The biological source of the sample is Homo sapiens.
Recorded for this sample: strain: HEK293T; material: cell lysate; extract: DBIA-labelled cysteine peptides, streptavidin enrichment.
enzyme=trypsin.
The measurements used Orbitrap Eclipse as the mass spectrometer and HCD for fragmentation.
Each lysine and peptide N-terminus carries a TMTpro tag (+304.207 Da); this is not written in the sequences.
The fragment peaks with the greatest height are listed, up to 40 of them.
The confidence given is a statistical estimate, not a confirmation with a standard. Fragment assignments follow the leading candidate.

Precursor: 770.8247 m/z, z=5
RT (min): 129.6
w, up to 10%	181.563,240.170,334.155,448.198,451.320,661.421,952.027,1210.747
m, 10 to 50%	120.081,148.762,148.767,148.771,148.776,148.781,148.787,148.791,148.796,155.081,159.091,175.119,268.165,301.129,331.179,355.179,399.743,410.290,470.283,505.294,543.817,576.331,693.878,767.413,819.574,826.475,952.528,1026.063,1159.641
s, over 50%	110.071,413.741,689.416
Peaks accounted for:
- immonium H, 110.071
- immonium F, 120.081
- internal PG, 155.081
- immonium W, 159.091
- y1, 175.119
- internal PGI, 268.165
- internal WN, 301.129
- internal FW, 334.155
- y4++, 410.290
- b5++, 413.741
- internal FWN, 448.198
- b6++, 470.283
- b2, 505.294
- b7++, 543.817
- b3, 576.331
- a4, 661.421
- b4, 689.416
- b9++, 693.878
- b10++, 767.413
- y4, 819.574
- b5, 826.475
- y13++, 952.027
- y13++ 13C, 952.528
- y7, 1210.747
Peptide call: EAALHIFWNFPGIFGNQQQHYLDVIKR, probability 0.90
Modified residues: only the fixed ones
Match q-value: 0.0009
Order taken from the database: E1-A2, W8-N9, P11-F14, G15-H20, Y21-D23, V24-K26